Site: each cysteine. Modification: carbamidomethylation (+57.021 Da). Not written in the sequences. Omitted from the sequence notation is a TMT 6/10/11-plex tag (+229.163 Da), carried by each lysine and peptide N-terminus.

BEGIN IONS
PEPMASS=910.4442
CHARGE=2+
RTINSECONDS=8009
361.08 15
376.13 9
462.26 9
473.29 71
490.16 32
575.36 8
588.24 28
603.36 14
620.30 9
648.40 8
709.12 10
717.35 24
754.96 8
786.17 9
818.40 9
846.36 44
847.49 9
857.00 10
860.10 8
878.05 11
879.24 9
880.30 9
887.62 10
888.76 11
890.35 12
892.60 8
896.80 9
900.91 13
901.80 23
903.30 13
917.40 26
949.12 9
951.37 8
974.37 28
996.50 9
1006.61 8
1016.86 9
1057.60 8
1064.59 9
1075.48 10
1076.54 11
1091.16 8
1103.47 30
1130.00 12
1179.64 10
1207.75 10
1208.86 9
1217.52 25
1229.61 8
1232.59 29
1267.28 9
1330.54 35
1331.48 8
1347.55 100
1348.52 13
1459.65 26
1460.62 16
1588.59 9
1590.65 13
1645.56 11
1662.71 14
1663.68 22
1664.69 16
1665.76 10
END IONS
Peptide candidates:
  MELNEAWEDLQGR: 99%
Mods: only the fixed ones
Molecular formula: C75[13C]4H123N20[15N]O26S
Calculated mass: 1818.8773 Da
Backbone bonds with an ion: 8 of 12
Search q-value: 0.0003
Taxon: Homo sapiens
Neutral mass: 1818.874 Da
Fragment matches: 473.29 [y4], 588.24 [y5], 903.30 [y7], 974.37 [y8], 1217.52 [y10], 1330.54 [y11], 1459.65 [y12], 361.08 [b1], 490.16 [b2], 603.36 [b3], 846.36 [b5], 917.40 [b6], 1232.59 [b8], 1347.55 [b9], 1588.59 [b11], 462.26 [a2], 575.36 [a3], 818.40 [a5], 1075.48 [a7], 717.35 [b4 or y6], 1103.47 [y9 or b7], 847.49 [b5 isotope], 1331.48 [y11 isotope], 1348.52 [b9 isotope]

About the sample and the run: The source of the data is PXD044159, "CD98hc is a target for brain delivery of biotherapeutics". Species sampled: Homo sapiens. Digested with trypsin. Mass spectrometer: Orbitrap Fusion. Fragmentation method: CID. Fragment m/z values are accurate only to about 0.5.